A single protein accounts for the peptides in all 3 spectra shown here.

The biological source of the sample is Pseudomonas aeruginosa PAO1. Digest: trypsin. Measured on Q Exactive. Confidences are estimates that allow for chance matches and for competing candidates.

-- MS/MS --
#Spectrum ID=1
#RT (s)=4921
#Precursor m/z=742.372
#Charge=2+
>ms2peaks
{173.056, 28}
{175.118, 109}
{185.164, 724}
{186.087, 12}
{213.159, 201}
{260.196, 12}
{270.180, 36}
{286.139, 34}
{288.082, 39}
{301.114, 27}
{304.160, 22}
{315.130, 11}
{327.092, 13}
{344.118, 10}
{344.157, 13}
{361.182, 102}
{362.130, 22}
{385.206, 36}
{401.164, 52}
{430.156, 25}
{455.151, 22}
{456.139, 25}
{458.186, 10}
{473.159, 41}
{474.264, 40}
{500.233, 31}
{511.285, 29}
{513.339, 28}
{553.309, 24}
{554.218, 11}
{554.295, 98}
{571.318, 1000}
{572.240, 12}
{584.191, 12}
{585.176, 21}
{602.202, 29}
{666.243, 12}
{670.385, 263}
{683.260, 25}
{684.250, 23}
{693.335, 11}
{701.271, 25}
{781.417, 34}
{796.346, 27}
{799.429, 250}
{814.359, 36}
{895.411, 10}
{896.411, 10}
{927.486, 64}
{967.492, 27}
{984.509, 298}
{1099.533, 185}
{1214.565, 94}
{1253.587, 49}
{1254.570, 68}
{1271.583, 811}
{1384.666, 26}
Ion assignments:
m/z 173.06: int GD
m/z 175.12: y1
m/z 185.16: a2
m/z 186.09: int GQ
m/z 213.16: b2
m/z 270.18: b3
m/z 286.14: int IGD
m/z 288.08: int GDD
m/z 301.11: int DGQ
m/z 304.16: y2
m/z 315.13: int GQE
m/z 344.16: y3-NH3
m/z 361.18: y3
m/z 385.21: b4
m/z 401.16: int IGDD
m/z 430.16: int DGQE
m/z 474.26: y4
m/z 500.23: b5
m/z 553.31: y5-H2O
m/z 554.30: y5-NH3
m/z 571.32: y5
m/z 670.39: y6
m/z 781.42: y7-H2O
m/z 796.35: b8-H2O
m/z 799.43: y7
m/z 814.36: b8
m/z 895.41: b9-H2O
m/z 896.41: b9-H2O iso1
m/z 927.49: y8
m/z 984.51: y9
m/z 1099.53: y10
m/z 1214.57: y11
m/z 1271.58: y12
m/z 1384.67: y13
Likeliest peptide: VIGDDGQEVPLGER, probability 99%

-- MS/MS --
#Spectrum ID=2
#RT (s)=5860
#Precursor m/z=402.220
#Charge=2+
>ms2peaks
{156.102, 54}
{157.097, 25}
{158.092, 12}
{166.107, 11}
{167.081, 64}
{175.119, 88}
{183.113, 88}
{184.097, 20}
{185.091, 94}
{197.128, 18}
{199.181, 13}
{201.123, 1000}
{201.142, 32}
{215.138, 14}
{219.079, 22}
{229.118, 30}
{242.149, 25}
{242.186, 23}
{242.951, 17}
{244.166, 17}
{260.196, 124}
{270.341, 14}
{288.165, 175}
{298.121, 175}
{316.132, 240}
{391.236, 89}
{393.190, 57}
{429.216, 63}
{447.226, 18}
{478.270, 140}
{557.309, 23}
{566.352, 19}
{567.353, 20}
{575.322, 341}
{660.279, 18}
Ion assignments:
m/z 157.10: int PS-CO
m/z 167.08: int PS-H2O
m/z 185.09: int PS
m/z 201.12: a2
m/z 219.08: int SM
m/z 229.12: b2
m/z 242.19: y2-H2O
m/z 260.20: y2
m/z 288.17: y5 2+
m/z 298.12: int PSM-H2O
m/z 316.13: int PSM
m/z 391.24: y3
m/z 429.22: int LPSM
m/z 478.27: y4
m/z 557.31: y5-H2O
m/z 575.32: y5
Likeliest peptide: DLPSMLK, probability 95%

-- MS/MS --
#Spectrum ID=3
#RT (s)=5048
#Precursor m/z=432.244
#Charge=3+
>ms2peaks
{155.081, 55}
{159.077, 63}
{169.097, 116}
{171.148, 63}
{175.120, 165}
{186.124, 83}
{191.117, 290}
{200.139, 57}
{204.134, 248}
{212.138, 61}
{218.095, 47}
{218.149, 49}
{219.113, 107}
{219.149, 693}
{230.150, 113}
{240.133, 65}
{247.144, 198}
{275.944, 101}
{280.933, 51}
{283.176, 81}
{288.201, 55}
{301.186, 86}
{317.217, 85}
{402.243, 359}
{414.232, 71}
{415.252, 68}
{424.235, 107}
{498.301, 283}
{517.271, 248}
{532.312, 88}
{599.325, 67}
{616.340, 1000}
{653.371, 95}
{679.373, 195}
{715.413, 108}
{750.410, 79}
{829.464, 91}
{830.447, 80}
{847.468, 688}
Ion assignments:
m/z 169.10: int PA
m/z 186.12: y2-H2O
m/z 191.12: a2
m/z 204.13: y2
m/z 212.14: int TK-H2O
m/z 219.11: b2
m/z 230.15: int TK
m/z 283.18: int ATK-H2O
m/z 301.19: int ATK
m/z 317.22: y3
m/z 414.23: y4-NH3
m/z 424.24: y8 2+
m/z 532.31: y5
m/z 616.34: b6
m/z 679.37: y6
m/z 750.41: y7
m/z 830.45: y8-NH3
m/z 847.47: y8
Likeliest peptide: FATKPAFTNLGK, probability 99%

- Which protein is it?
  Long-chain-fatty-acid--CoA ligase (fadD1, Q9HYU4).

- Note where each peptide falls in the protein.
  FATKPAFTNLGK (37-48), DLPSMLK (288-294), VIGDDGQEVPLGER (391-404).

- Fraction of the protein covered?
  In residues: 33 of 562, or 6%.